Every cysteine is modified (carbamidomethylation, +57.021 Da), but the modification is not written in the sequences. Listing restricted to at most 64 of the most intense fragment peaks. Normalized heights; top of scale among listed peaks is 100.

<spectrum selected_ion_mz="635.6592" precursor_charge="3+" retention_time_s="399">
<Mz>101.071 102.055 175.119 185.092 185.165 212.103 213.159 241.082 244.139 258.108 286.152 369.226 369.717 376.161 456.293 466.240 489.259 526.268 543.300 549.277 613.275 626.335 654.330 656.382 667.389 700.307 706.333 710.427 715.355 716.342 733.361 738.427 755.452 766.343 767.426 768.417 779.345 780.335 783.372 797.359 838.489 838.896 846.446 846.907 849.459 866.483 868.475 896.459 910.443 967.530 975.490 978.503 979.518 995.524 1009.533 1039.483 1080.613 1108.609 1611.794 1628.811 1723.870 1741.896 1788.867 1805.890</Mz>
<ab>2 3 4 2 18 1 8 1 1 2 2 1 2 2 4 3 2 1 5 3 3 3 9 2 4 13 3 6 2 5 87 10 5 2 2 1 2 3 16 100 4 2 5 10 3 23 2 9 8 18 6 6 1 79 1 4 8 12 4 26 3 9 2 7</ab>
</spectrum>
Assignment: VLSRPNAQELPSM[+15.9949]YQR
Assignment confidence: near certain
Elemental formula: C81H133N25O26S
Intensity explained: 87%
Bond coverage: 12 of 15
Marked peaks:
mz,ion
101.071,Q immonium
102.055,E immonium
175.119,y1
185.092,int PS
185.165,a2
212.103,int PN
213.159,b2
244.139,int SR
258.108,int QE
286.152,y2-NH3
369.717,b7++
456.293,b4
466.240,y3
489.259,b9-H2O++
549.277,y4-CH4SO
613.275,y4
667.389,b6
700.307,y5
710.427,a7
716.342,y12-H2O++
733.361,y6-CH4SO
738.427,b7
779.345,y6-H2O
780.335,y6-NH3
797.359,y6
838.489,a8
846.446,y7-CH4SO
846.907,y14++
849.459,b8-NH3
866.483,b8
910.443,y7
967.530,a9
975.490,y8-CH4SO
978.503,b9-NH3
995.524,b9
1039.483,y8
1080.613,a10
1108.609,b10
1628.811,y14-CH4SO
1741.896,y15-CH4SO
1788.867,y15-NH3
1805.890,y15

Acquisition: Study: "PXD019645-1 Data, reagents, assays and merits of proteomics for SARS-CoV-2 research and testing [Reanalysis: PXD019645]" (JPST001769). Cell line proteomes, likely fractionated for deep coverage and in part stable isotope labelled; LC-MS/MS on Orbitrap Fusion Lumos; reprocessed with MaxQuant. The proteins had been digested by trypsin. Source instrument: Orbitrap Fusion Lumos.